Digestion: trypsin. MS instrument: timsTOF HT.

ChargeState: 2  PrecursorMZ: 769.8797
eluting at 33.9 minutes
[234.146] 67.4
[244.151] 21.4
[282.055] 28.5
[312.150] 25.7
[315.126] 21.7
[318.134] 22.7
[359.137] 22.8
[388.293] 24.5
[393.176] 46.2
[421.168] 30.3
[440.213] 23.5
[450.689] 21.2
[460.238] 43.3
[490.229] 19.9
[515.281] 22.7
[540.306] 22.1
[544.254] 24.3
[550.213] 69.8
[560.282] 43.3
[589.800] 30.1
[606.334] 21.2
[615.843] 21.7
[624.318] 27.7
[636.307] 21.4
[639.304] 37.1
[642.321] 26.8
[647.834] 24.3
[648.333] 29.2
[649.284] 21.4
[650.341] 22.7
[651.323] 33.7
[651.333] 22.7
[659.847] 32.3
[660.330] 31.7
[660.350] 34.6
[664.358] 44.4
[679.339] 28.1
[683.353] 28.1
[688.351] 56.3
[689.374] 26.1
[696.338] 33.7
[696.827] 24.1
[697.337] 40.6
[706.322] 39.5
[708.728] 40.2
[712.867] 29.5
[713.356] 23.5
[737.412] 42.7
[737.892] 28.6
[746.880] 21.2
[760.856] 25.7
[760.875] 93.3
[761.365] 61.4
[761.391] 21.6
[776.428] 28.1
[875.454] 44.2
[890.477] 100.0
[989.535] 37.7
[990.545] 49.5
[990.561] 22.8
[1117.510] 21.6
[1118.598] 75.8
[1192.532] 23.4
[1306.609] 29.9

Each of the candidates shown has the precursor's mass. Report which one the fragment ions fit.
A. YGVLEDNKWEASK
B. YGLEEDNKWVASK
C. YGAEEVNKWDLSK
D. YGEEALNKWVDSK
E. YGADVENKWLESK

Choose C, YGAEEVNKWDLSK.

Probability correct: 0.99
Peaks accounted for: 234.146 -> y2 | 648.333 -> y5 | 776.428 -> y6 | 890.477 -> y7 | 989.535 -> y8 | 1118.598 -> y9 | 624.318 -> y10^2+ | 659.847 -> y11^2+ | 688.351 -> y12^2+ | 421.168 -> b4 | 550.213 -> b5 | 649.284 -> b6 | 1192.532 -> b10 | 696.827 -> b12^2+ | 651.323 -> y11-NH3^2+ | 679.339 -> y12-H2O^2+ | 393.176 -> a4 | 760.875 -> parent-H2O^2+ | 761.365 -> parent-NH3^2+ | 544.254 -> internal NKWD | 660.350 -> y11^2+ isotope